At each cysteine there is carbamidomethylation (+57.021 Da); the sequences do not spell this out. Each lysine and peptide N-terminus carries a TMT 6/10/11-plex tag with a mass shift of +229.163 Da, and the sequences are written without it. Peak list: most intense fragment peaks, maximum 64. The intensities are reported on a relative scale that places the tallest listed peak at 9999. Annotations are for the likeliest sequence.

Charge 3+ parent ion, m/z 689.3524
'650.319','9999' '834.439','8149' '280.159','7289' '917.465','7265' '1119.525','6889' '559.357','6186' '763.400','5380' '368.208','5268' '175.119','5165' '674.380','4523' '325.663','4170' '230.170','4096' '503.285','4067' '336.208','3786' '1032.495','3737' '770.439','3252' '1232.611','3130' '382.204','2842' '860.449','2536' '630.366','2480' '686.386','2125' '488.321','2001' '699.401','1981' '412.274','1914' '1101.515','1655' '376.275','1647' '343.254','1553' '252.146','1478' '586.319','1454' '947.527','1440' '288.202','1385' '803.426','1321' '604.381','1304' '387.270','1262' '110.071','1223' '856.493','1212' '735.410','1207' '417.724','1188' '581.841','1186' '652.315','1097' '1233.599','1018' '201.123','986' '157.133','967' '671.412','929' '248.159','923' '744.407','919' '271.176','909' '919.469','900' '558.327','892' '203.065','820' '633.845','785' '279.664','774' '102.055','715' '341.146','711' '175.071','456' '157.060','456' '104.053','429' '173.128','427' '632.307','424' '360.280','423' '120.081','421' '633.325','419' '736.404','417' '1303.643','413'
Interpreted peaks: 102.055 = imm(E), 104.053 = imm(M), 173.128 = internal LS-CO, 175.071 = internal SD-CO, 175.119 = y1+, 201.123 = internal LS, 203.065 = internal SD, 230.170 = whole tag, 271.176 = y2-NH3+, 288.202 = y2+, 343.254 = b1+, 387.270 = y3+, 488.321 = y4+, 503.285 = b2+, 559.357 = y5+, 586.319 = b3-CH4SO+, 632.307 = b3-H2O+, 650.319 = b3+, 674.380 = y6+, 699.401 = b4-CH4SO+, 735.410 = a4+, 763.400 = b4+, 770.439 = b5-CH4SO+, 803.426 = y7+, 834.439 = b5+, 860.449 = y8+, 917.465 = y9+, 947.527 = b6+, 1032.495 = y10+, 1101.515 = y11-H2O+, 1119.525 = y11+, 1232.611 = y12+, 1303.643 = y13+
Assignment: LCM[+15.9949]IALSDGGEDATVLR (confidence 99%)
Modifications: oxidation on M3
Molecular formula: C83[13C]4H149N22[15N]O30S2
Theoretical neutral mass: 2065.0387 Da
Precursor mass error: -1.6 ppm
Matched intensity: 65%
Bond coverage: 16 of 16
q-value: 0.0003

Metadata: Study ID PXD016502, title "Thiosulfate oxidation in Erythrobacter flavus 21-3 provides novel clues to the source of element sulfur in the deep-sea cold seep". The biological source of the sample is Qipengyuania flava. Conditions of this sample: strain: 21-3; genome: CP032228; material: cells; genotype: wild type; medium: 2216E marine broth in artificial seawater. The protease here was trypsin. MS/MS on Q Exactive Plus, fragmentation by HCD.